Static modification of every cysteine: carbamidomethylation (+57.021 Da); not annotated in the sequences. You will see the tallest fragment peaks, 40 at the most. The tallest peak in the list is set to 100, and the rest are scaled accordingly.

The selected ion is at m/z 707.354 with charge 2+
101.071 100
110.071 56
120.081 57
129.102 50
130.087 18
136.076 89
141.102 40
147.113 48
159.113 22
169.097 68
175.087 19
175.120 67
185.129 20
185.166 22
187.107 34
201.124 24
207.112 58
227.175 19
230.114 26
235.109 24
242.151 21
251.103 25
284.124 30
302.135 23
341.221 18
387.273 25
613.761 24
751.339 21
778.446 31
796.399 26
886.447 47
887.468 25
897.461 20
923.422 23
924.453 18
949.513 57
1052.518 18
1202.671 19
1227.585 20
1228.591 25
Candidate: VSDYGNYDIIVR
Confidence: 0.99
PTMs: none
Intensity explained: 32%
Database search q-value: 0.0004
Protein match: Sphingosine 1-phosphate receptor 1 (S1pr1, O08530)
Residues: 16-27
Protein's organism: Mus musculus
Precursor neutral mass: 1412.693 Da
Order not shown by the fragments: V1-S2, G5-N6, Y7-I9, I10-V11
Peak labels: {"136.08": "Y immonium", "159.11": "a2", "169.10": "b2-H2O", "175.12": "y1", "187.11": "b2", "284.12": "b3-H2O", "302.14": "b3", "387.27": "y3", "778.45": "y6", "949.51": "y8"}

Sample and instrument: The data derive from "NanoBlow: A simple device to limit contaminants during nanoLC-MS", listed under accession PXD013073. Species sampled: Mus musculus. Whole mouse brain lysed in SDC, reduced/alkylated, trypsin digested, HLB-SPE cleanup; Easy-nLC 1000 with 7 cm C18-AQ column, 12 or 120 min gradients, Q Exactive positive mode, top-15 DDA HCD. Conditions of this sample: material: brain tryptic digest; dose: 100 ng peptide injected. The protease here was trypsin. Fragmentation was carried out by HCD, with Q Exactive as the instrument.